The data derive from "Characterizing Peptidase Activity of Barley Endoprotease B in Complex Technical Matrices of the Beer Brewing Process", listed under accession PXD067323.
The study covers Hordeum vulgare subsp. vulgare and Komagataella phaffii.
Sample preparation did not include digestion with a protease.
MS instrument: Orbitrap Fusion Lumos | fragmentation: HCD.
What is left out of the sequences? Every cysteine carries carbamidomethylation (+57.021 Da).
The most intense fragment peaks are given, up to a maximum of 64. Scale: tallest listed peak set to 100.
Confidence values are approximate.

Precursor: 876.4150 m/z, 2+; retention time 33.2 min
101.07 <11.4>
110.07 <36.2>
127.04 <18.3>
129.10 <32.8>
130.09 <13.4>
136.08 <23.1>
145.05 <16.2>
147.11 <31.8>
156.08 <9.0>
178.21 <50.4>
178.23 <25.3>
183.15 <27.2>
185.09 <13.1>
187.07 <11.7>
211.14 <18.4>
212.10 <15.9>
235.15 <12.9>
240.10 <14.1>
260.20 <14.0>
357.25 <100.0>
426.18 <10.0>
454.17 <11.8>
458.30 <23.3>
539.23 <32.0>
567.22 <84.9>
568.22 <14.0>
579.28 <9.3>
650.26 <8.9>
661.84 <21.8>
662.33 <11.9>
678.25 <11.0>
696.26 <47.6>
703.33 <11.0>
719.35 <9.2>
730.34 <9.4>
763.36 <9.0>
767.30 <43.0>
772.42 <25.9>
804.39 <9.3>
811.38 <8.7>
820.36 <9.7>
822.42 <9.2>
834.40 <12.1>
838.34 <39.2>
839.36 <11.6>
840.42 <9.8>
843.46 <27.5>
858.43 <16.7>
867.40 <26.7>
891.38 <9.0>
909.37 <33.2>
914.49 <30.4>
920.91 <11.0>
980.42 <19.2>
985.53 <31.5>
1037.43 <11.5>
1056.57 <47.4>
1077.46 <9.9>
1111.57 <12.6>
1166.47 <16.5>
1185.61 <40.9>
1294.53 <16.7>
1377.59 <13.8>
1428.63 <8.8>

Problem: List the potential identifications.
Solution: (+42.01)-ASGGDHEAAAAGEQTPLK
Posterior probability: 0.99

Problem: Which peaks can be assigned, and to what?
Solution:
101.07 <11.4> imm Q
110.07 <36.2> imm H
127.04 <18.3> unassigned
129.10 <32.8> y1-H2O
130.09 <13.4> y1-NH3
136.08 <23.1> unassigned
145.05 <16.2> unassigned
147.11 <31.8> y1
156.08 <9.0> unassigned
178.21 <50.4> unassigned
178.23 <25.3> unassigned
183.15 <27.2> int(PL-CO)
185.09 <13.1> unassigned
187.07 <11.7> int(GE)
211.14 <18.4> int(PL)
212.10 <15.9> unassigned
235.15 <12.9> unassigned
240.10 <14.1> b3-H2O
260.20 <14.0> y2
357.25 <100.0> y3
426.18 <10.0> unassigned
454.17 <11.8> unassigned
458.30 <23.3> y4
539.23 <32.0> a6
567.22 <84.9> b6
568.22 <14.0> unassigned
579.28 <9.3> unassigned
650.26 <8.9> unassigned
661.84 <21.8> y13++
662.33 <11.9> unassigned
678.25 <11.0> b7-H2O
696.26 <47.6> b7
703.33 <11.0> unassigned
719.35 <9.2> y14++
730.34 <9.4> unassigned
763.36 <9.0> unassigned
767.30 <43.0> b8
772.42 <25.9> y7
804.39 <9.3> unassigned
811.38 <8.7> y17-NH3++
820.36 <9.7> unassigned
822.42 <9.2> unassigned
834.40 <12.1> unassigned
838.34 <39.2> b9
839.36 <11.6> unassigned
840.42 <9.8> unassigned
843.46 <27.5> y8
858.43 <16.7> unassigned
867.40 <26.7> precursor-H2O++
891.38 <9.0> unassigned
909.37 <33.2> b10
914.49 <30.4> y9
920.91 <11.0> unassigned
980.42 <19.2> b11
985.53 <31.5> y10
1037.43 <11.5> b12
1056.57 <47.4> y11
1077.46 <9.9> unassigned
1111.57 <12.6> unassigned
1166.47 <16.5> b13
1185.61 <40.9> y12
1294.53 <16.7> b14
1377.59 <13.8> b15-H2O
1428.63 <8.8> unassigned